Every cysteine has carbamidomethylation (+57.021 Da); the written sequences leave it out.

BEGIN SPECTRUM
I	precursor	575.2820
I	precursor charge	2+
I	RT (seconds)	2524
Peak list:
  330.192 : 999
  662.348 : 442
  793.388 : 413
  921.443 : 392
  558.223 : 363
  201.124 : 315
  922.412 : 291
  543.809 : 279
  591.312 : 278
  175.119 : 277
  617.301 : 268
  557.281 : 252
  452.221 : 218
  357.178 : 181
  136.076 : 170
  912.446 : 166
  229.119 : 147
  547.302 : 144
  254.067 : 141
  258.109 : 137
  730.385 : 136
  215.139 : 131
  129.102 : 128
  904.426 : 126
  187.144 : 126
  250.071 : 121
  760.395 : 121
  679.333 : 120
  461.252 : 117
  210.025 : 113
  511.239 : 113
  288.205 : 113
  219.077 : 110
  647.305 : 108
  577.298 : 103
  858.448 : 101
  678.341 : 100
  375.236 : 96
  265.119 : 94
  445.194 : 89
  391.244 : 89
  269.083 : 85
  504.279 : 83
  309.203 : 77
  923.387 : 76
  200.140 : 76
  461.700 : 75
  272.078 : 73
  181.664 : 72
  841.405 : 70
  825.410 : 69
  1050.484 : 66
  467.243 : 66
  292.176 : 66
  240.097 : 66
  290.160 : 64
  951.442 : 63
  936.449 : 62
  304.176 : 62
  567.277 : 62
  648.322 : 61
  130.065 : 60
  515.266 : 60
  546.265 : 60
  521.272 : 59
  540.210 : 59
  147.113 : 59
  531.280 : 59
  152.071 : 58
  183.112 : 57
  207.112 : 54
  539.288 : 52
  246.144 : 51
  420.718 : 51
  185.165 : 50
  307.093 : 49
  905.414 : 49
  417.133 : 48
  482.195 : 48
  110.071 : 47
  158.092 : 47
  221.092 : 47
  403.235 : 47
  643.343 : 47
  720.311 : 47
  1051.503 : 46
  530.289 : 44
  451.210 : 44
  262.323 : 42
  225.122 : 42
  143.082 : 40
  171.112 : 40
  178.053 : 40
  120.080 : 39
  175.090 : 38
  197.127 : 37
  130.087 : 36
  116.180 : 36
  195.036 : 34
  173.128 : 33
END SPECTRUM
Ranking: {"VEQMASESLR": "99%"}
PTMs: none | Mass error: -0.1 ppm | Explained intensity: 28% | Cleavages seen: 9 of 9 | Protein: Uncharacterized protein (Rv0123, O07173) | Location: 41-50
Assignments: 158.092: y1-NH3+; 175.119: y1+; 201.124: a2+; 229.119: b2+; 288.205: y2+; 357.178: b3+; 375.236: y3+; 452.221: y8-H2O++; 504.279: y4+; 591.312: y5+; 662.348: y6+; 793.388: y7+; 904.426: y8-NH3+; 921.443: y8+; 1050.484: y9+

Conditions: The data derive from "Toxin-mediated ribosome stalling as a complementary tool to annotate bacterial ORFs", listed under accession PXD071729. Sample: Mycobacterium tuberculosis H37Rv. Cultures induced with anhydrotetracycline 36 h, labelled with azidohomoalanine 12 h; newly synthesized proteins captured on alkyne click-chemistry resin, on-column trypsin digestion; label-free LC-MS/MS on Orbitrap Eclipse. The digestion used trypsin. Data were collected on Orbitrap Eclipse.